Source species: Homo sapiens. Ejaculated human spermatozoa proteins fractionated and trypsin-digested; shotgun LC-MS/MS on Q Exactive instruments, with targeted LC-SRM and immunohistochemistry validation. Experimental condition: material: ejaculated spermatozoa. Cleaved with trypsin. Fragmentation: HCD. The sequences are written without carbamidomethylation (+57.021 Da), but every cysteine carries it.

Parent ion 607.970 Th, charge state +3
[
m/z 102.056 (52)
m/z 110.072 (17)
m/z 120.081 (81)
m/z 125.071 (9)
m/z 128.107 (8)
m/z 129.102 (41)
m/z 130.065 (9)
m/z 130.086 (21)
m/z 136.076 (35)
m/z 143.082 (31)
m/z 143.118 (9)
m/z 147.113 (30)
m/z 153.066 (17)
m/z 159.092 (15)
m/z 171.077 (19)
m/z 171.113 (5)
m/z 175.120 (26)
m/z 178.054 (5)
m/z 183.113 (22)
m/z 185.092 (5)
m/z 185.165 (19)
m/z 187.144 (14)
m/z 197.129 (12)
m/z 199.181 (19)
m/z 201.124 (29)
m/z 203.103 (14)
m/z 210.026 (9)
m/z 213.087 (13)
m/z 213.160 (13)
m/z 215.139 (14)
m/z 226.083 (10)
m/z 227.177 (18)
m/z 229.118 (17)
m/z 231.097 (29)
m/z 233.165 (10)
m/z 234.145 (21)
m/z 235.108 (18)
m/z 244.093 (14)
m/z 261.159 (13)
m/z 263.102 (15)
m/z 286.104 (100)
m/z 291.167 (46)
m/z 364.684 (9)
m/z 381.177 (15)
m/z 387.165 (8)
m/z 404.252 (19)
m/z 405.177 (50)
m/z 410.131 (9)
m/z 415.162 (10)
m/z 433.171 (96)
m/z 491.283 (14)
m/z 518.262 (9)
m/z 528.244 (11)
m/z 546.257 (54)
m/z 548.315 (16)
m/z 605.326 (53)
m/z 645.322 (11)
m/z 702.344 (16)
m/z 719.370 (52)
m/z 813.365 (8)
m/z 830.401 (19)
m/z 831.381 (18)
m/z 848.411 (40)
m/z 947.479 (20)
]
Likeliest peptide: [+42.0106]-GADFLVTEVENGGSLGSK (confidence 0.99)
Modifications: acetylation on the N-terminus; Elemental formula: C78H124N20O30; Monoisotopic mass: 1820.8792 Da; Bond coverage: 14 of 17; From protein: Pyruvate kinase PKM (PKM, P14618); Species: Homo sapiens
Fragment annotation:
- 147.113: y1
- 234.145: y2
- 291.167: y3
- 404.252: y4
- 491.283: y5
- 605.326: y7
- 719.370: y8
- 848.411: y9
- 947.479: y10
- 171.077: b2
- 286.104: b3
- 433.171: b4
- 546.257: b5
- 645.322: b6
- 129.102: y1-H2O
- 130.086: y1-NH3
- 702.344: y8-NH3
- 830.401: y9-H2O
- 831.381: y9-NH3
- 153.066: b2-H2O
- 415.162: b4-H2O
- 528.244: b5-H2O
- 143.082: a2
- 405.177: a4
- 518.262: a5
- 143.118: internal-LG-CO
- 171.113: internal-LG
- 183.113: internal-VT-H2O
- 185.165: internal-LV-CO
- 201.124: internal-VT
- 203.103: internal-TE-CO
- 213.087: internal-TE-H2O
- 213.160: internal-LV
- 226.083: internal-EN-H2O
- 229.118: internal-EV
- 231.097: internal-TE
- 233.165: internal-FL-CO
- 235.108: internal-DF-CO
- 244.093: internal-EN
- 261.159: internal-FL
- 263.102: internal-DF
- 102.056: immonium E
- 120.081: immonium F